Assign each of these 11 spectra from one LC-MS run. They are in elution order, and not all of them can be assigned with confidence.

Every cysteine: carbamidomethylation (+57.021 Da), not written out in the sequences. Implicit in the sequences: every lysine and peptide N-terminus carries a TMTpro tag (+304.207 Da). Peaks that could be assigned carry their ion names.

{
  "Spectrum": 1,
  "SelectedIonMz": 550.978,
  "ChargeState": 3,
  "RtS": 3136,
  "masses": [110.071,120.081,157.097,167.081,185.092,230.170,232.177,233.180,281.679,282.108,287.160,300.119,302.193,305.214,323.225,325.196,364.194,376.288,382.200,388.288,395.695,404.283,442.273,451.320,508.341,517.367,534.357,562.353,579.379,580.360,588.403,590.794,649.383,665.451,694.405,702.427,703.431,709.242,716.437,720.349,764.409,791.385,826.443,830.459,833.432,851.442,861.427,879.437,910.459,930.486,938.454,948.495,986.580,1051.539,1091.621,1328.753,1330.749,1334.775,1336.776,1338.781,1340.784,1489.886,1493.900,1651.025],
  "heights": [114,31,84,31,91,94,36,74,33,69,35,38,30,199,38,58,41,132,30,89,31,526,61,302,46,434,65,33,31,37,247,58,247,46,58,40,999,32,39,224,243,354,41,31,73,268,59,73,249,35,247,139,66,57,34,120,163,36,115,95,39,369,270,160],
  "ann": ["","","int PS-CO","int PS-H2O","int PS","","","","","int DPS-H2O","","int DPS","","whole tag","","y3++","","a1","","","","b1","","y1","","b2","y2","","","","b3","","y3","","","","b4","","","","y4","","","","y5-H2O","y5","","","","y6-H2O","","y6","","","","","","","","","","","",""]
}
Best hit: VLADPSDDT[Dehydrated]K - moderate, 80% / VLADPSDD[Dehydrated]TK - very weak, 10%

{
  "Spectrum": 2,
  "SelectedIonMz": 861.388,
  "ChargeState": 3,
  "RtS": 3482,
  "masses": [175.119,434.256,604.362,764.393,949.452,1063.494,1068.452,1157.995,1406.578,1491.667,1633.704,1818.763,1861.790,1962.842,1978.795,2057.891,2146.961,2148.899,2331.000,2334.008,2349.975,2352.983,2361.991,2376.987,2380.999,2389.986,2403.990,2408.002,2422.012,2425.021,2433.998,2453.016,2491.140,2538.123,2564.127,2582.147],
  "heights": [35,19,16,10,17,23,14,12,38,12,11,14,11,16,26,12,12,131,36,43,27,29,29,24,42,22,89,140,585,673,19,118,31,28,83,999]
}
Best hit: not identified

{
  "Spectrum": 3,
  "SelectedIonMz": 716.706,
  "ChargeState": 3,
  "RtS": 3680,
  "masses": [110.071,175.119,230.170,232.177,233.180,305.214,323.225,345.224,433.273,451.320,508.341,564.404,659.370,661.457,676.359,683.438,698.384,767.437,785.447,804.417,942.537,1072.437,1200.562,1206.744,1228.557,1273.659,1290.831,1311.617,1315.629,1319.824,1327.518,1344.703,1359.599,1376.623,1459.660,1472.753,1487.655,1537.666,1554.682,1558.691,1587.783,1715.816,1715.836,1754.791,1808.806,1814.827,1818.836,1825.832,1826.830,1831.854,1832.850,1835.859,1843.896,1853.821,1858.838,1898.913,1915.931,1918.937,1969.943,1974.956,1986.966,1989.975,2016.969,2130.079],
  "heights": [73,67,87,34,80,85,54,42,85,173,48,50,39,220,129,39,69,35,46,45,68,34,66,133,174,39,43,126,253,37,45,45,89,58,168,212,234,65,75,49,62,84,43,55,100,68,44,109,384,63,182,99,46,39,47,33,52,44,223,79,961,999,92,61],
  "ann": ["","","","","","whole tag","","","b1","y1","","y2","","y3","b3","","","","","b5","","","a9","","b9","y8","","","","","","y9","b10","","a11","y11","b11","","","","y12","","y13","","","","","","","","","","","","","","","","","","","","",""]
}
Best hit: QQDGAAAMEMQPLK with a sodium ion in place of a proton (+21.982 Da) (unlocalised) - strong, 90%

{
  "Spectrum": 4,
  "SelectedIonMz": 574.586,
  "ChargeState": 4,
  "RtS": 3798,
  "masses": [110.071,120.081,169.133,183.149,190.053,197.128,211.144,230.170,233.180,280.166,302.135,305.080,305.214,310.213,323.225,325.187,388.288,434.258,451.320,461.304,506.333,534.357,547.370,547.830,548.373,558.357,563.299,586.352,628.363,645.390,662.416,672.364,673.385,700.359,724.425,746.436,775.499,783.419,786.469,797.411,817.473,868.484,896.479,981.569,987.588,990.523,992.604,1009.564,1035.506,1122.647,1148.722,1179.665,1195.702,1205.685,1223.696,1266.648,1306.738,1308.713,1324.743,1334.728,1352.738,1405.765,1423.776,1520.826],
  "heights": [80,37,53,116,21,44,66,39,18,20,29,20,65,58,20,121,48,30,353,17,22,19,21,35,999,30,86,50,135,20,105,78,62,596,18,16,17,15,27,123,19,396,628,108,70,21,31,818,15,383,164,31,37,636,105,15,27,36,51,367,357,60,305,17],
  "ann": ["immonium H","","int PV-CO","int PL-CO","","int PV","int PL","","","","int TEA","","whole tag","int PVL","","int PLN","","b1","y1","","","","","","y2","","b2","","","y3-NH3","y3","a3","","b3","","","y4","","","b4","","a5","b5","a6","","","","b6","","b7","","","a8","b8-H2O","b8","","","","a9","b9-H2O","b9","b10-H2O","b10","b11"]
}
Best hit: EEHPVLLTEAPLNPK - very strong, 99%
Molecular formula: C92[13C]14H173N21[15N]4O30
Monoisotopic mass: 2294.3131 Da
Matched intensity: 87%
Backbone bonds with an ion: 14 of 14
Order not fixed by the main ion series: none

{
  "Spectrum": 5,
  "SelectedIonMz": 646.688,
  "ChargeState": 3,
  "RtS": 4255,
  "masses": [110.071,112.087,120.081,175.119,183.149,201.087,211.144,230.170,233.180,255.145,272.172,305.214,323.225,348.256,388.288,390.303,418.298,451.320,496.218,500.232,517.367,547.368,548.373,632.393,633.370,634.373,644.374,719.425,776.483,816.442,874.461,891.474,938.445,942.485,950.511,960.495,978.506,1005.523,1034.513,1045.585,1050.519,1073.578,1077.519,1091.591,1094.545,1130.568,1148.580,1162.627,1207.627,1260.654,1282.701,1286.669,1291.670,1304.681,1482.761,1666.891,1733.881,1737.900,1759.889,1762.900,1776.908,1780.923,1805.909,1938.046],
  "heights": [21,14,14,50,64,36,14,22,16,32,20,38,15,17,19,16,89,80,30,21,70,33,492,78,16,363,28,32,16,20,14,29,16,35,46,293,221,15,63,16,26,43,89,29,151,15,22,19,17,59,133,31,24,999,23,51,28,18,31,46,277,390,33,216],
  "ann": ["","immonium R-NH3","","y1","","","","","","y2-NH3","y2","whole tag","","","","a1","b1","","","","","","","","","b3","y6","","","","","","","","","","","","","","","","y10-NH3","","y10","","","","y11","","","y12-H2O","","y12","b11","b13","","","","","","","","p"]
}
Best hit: LTDPIPTTETSIAPR, carrying a sodium ion in place of a proton (+21.982 Da) at an undetermined site - strong, 90%

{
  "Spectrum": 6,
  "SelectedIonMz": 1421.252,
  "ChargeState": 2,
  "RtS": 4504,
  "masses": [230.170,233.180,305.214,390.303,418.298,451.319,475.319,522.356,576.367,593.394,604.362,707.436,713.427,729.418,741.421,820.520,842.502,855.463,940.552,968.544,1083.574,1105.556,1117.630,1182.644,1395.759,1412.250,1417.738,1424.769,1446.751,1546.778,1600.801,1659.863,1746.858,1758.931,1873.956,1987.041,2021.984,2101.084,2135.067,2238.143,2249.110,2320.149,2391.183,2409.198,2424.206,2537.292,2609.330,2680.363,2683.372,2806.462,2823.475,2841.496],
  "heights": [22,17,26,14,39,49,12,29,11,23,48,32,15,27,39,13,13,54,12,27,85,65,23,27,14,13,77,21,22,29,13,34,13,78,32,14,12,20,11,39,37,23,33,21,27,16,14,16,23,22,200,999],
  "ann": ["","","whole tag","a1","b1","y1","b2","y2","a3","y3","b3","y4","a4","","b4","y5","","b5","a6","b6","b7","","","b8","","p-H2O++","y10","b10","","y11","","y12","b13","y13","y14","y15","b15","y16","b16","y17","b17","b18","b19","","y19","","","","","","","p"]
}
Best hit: LGEHNIDVLEGNEQFINAAK, carrying a sodium ion in place of a proton (+21.982 Da) at an undetermined site - strong, 90%

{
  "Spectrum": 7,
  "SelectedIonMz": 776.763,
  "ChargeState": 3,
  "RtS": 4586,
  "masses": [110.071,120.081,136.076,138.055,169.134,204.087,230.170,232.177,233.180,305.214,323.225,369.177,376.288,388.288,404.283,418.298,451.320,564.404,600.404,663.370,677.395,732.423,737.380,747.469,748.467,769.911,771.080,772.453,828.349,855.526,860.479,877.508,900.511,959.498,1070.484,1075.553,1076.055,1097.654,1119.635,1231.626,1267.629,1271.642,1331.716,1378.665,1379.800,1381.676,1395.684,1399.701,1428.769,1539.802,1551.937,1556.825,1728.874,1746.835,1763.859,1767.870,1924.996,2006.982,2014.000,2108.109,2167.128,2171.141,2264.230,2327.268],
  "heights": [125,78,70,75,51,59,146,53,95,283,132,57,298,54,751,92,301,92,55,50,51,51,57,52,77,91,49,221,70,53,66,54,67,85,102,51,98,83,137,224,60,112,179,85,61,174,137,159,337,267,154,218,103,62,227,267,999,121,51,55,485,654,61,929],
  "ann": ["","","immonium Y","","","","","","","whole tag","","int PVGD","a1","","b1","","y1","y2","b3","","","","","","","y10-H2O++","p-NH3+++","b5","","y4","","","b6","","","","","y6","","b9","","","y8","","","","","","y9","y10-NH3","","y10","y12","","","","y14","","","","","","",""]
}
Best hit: VPVGDQPPDIEYQIK and a sodium ion in place of a proton (+21.982 Da), position not fixed by the fragments - strong, 90%

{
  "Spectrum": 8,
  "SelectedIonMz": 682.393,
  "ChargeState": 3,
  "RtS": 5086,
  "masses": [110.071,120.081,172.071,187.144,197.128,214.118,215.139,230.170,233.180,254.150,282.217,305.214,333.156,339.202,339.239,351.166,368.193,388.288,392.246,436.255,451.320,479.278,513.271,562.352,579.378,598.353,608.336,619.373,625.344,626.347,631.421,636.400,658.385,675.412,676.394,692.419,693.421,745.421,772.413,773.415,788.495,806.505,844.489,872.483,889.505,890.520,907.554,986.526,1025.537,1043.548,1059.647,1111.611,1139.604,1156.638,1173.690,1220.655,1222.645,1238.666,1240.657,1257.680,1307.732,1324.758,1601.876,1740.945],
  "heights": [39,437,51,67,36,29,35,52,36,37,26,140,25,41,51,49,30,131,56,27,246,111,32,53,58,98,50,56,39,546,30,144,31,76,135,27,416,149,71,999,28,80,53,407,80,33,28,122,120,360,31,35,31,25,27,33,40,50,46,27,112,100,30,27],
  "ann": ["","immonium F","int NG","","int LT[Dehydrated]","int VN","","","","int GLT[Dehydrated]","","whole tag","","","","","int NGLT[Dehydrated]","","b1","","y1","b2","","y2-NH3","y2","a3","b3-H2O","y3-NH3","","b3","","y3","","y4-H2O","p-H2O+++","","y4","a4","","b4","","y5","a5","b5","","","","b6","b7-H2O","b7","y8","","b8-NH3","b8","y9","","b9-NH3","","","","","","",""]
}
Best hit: SSFFVNGLT[Dehydrated]LGGQK - moderate, 80%

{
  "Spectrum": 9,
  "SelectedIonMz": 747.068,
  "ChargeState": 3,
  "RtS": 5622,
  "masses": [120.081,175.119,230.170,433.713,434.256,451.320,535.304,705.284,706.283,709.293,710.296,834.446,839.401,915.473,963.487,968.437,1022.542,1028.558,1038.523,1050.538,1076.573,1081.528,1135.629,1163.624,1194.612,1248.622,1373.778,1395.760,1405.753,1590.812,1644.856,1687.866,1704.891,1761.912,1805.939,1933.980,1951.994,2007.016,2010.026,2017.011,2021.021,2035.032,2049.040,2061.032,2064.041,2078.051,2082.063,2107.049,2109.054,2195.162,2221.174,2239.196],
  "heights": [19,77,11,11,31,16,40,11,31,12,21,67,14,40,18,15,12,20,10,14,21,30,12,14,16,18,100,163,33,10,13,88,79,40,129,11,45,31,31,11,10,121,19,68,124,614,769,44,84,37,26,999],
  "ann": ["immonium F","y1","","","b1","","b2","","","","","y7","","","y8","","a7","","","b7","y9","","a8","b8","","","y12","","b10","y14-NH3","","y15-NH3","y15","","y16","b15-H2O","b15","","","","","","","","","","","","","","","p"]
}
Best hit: ETPPDALILESPFTNIR with a sodium ion in place of a proton (+21.982 Da) (unlocalised) - strong, 90%

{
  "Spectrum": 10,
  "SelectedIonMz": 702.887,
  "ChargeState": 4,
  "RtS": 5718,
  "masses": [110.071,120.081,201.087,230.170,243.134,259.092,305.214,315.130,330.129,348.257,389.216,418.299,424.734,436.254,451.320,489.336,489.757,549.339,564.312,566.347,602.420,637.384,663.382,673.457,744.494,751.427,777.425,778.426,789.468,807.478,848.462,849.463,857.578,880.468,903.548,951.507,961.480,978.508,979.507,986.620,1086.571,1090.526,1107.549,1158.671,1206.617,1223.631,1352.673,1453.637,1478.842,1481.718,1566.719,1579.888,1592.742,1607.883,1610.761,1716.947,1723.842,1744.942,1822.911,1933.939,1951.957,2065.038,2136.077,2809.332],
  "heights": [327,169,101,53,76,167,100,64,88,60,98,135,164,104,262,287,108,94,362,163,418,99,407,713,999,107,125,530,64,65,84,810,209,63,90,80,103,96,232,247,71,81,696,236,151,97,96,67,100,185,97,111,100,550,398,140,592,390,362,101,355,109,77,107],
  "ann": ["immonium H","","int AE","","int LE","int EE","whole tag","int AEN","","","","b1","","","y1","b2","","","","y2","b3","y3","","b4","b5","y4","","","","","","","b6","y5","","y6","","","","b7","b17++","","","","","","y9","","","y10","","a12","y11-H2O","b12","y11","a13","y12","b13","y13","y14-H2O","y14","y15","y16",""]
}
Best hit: IAIAALEVLEEEHLAENADK and a sodium ion in place of a proton (+21.982 Da), position not fixed by the fragments - strong, 90%

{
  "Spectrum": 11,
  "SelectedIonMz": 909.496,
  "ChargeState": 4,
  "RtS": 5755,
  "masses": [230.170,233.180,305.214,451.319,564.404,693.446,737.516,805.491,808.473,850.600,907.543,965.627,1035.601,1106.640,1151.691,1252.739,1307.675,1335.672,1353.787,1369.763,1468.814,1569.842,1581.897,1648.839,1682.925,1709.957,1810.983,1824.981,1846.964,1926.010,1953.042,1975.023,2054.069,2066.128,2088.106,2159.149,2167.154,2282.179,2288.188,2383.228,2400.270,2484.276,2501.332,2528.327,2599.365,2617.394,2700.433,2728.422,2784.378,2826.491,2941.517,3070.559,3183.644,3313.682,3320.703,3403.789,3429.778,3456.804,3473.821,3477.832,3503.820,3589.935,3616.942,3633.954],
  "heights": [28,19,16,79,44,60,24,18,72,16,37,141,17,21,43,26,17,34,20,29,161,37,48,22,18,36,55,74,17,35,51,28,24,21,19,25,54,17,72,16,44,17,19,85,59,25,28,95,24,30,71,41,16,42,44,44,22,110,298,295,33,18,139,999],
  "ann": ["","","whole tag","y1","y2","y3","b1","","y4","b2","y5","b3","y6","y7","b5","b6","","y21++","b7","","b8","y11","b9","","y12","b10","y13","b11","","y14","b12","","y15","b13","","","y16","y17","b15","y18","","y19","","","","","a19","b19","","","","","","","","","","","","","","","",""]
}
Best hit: KLDGETTDLQDQIAELQAQVDELK, carrying a sodium ion in place of a proton (+21.982 Da) at an undetermined site - strong, 90%

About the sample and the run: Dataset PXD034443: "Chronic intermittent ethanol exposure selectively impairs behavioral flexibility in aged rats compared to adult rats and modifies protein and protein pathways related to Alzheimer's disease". Sample from Rattus norvegicus. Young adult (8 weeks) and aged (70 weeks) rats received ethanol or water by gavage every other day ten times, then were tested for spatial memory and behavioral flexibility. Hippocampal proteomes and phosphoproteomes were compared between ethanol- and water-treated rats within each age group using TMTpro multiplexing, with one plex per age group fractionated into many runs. Sample details: material: hippocampus; time: aged (70 weeks old at start); tmt mix: ethanol gavage and water gavage rats; fraction: 22. Digestion was done with trypsin. These spectra were measured on Q Exactive HF.